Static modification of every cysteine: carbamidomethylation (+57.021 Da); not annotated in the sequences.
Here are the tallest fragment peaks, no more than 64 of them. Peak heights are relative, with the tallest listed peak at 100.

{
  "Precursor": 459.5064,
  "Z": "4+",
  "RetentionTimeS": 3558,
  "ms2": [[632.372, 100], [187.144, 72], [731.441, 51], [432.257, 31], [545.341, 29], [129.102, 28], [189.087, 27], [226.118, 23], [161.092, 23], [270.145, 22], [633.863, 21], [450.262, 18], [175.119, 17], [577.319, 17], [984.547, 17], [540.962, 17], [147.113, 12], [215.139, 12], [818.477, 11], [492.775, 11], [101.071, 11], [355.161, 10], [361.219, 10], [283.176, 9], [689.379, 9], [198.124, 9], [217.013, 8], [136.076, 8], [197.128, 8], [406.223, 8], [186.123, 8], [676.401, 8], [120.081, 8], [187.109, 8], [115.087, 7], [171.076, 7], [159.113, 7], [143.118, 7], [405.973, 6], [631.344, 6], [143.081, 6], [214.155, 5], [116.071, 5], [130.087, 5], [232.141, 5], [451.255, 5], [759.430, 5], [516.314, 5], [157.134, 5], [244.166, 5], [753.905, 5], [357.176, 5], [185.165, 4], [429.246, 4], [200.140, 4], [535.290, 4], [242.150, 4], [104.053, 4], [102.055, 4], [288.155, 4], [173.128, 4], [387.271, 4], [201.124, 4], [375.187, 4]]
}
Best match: TLPQEPGKPQKDEVLR [0.99]
Mods: none
Precursor error: +0.9 ppm
Share of listed intensity explained: 31%
Bond coverage: 8 of 15
Order not fixed by the main ion series: T1-L2, P3-E5, P6-K8, P9-Q10, V14-L15
Peak assignments: 101.07 -> immonium Q, 102.06 -> immonium E, 175.12 -> y1, 187.14 -> a2, 197.13 -> b2-H2O, 215.14 -> b2, 283.18 -> int. PGK, 355.16 -> int. PQE, 387.27 -> y3, 405.97 -> y14⁴⁺, 406.22 -> y14⁴⁺ M+1, 492.78 -> y8²⁺, 516.31 -> y4, 540.96 -> y14³⁺, 631.34 -> y5, 633.86 -> y11²⁺, 689.38 -> y12-H2O²⁺, 753.91 -> y13-NH3²⁺, 759.43 -> y6, 984.55 -> y8
Looks chimeric with: TSVSLAVSR, 2+, precursor 460.26. Ions: 189.09 -> b2, 288.16 -> b3, 361.22 -> y3, 375.19 -> b4, 432.26 -> y4, 545.34 -> y5, 632.37 -> y6, 731.44 -> y7, 818.48 -> y8

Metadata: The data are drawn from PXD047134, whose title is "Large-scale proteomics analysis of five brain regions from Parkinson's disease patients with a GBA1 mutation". organism=Homo sapiens. Experimental condition: material: brain tissue; clinical group: idiopathic Parkinson's disease. Proteins were subjected to digestion with trypsin. Fragmentation was carried out by HCD, with Q Exactive HF as the instrument.